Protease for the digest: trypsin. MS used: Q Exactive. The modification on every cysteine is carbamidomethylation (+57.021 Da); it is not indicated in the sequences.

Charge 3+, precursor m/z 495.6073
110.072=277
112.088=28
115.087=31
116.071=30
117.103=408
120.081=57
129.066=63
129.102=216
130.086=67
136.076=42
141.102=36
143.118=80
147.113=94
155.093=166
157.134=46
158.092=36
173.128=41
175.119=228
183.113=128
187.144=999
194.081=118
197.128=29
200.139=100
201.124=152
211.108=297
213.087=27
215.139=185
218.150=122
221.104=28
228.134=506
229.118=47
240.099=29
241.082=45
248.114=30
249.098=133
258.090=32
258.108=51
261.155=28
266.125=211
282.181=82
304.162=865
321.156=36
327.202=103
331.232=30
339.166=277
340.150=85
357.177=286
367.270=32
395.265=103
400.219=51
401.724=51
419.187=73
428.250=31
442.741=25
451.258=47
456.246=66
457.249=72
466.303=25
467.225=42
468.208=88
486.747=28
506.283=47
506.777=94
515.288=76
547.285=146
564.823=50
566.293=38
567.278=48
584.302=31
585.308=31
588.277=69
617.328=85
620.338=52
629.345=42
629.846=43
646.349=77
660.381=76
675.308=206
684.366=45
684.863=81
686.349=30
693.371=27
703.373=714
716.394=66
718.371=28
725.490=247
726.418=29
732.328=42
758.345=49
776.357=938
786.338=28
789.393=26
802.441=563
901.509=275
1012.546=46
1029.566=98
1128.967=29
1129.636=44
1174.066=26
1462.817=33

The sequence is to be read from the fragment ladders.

The precursor, m/z 495.6073 with charge state 3+, has neutral mass 1483.800 Da.

y series, read from the C-terminus, beginning at water plus a proton (19.018):
y1 175.119: +156.101 = R
y2 304.162: +129.043 = E
y3 419.187: +115.025 = D
y4 547.285: +128.098 = K
y5 646.349: +99.064 = V
y6 703.373: +57.024 = G
y7 802.441: +99.068 = V
y8 901.509: +99.068 = V
y9 1029.566: +128.057 = Q
What remains between the final y ion and the whole peptide (MH+)? 455.24 = residues not identified by this step

b series, read from the N-terminus, starting from a proton (1.007):
b2 228.134: +227.127 = a gap consistent with A + R, or L/I + N, or Q + V
b3 357.177: +129.043 = E
b4 456.246: +99.069 = V
b5 584.302: +128.056 = Q

Together the steps give [gap 227.127]EVQVVGVKDER, with each open stretch written as its mass.

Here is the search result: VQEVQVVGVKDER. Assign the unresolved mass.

227.127: VQ, 227.127 by calculation
Peptide mass: 1483.799 Da (calculated).

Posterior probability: 99%
Interpreted peaks:
304.162	y2
703.373	y6
802.441	y7
228.134	b2
211.108	b2-NH3
357.177	b3
339.166	b3-H2O
901.509	y8
175.119	y1
201.124	int EV-CO
547.285	y4
327.202	int VQV
200.139	a2
1029.566	y9
506.777	y9-NH3++
340.150	b3-NH3
684.863	y12-NH3++
646.349	y5
515.288	y9++
419.187	y3
456.246	b4
620.338	y11-H2O++
400.219	int GVKD
401.724	y7++
258.108	int QE
564.823	y10++
567.278	b5-NH3
506.283	y9-H2O++
229.118	int EV
451.258	y8++
1012.546	y9-NH3
684.366	y12-H2O++
629.846	y11++ iso1
629.345	y11++
566.293	b5-H2O
158.092	y1-NH3
584.302	b5
428.250	a4
686.349	y6-NH3
240.099	int QE-H2O
112.088	imm R-NH3
693.371	y12++
442.741	y8-NH3++